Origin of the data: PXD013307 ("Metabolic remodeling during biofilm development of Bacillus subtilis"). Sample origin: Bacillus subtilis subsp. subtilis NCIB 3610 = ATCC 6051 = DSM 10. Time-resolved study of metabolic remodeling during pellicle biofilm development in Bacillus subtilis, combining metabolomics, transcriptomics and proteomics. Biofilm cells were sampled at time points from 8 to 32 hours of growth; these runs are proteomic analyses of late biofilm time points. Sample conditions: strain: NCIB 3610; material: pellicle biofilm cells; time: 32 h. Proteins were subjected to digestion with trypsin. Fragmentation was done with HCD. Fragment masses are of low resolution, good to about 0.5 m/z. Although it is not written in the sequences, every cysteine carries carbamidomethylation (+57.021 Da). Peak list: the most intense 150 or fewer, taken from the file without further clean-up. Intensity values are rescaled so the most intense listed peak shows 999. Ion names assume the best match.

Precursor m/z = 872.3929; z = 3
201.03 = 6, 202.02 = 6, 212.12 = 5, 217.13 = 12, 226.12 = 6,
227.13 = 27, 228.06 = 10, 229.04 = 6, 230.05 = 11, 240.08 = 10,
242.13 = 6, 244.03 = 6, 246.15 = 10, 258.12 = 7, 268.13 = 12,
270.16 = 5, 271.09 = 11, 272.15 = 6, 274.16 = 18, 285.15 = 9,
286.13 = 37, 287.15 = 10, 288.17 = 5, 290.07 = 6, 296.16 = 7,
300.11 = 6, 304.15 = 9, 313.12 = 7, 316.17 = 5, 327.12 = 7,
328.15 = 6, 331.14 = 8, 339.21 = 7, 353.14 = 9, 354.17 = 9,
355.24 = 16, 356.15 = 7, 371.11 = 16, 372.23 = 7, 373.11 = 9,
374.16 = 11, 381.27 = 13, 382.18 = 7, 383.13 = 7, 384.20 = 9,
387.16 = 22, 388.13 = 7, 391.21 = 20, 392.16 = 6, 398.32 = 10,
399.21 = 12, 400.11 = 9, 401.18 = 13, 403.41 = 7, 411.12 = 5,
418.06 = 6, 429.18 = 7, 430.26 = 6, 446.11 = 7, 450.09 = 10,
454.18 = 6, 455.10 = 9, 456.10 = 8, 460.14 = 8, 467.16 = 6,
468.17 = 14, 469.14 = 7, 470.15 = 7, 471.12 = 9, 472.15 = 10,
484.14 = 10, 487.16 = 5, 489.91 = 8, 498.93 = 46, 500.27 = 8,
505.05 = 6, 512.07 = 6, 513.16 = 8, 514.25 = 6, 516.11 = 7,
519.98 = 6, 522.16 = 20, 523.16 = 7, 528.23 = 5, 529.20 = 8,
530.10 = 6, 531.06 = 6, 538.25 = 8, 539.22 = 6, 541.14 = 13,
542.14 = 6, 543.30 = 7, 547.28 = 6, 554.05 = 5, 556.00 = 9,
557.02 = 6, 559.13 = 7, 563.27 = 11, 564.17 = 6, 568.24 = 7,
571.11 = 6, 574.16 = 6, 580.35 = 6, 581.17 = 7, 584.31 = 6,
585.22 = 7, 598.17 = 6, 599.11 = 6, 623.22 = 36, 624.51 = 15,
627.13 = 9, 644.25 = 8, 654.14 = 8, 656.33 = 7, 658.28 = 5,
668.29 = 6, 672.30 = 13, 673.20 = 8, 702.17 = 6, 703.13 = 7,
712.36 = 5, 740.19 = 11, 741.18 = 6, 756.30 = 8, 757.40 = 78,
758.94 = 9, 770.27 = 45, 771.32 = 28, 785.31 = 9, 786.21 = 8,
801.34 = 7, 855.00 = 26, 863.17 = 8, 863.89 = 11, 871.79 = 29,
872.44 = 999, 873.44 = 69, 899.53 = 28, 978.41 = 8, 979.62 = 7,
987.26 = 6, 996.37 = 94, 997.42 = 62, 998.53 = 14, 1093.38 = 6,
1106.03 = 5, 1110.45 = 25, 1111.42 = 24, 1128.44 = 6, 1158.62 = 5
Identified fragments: 996.37 [y8]; 757.40 [a7]; 997.42 [y8 isotope]; 498.93 [y8(2+)]; 770.27 [y6]; 286.13 [b3]; 623.22 [y5]; 1110.45 [y9]; 522.16 [y4]; 391.21 [y3]; 672.30 [b6]; 399.21 [b4]; 268.13 [b3-H2O]; 374.16 [y3-NH3]; 304.15 [y2]; 785.31 [b7]; 373.11 [y3-H2O]; 978.41 [y8-H2O]; 559.13 [b5]; 258.12 [a3]; 523.16 [y4 isotope]; 392.16 [y3 isotope]; 1093.38 [y9-NH3]
Proposed sequence: EGVLCLLSDSTNSENPEFTMSER, 99%
Mods: only the fixed ones | Elemental formula: C107H171N29O43S2 | Mass error: +1.6 ppm | Share of listed intensity explained: 21% | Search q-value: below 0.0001 | Measured neutral mass: 2614.157 Da | Residues the ladder does not order: E1-V3, S8-E14, P16-E17, E22-R23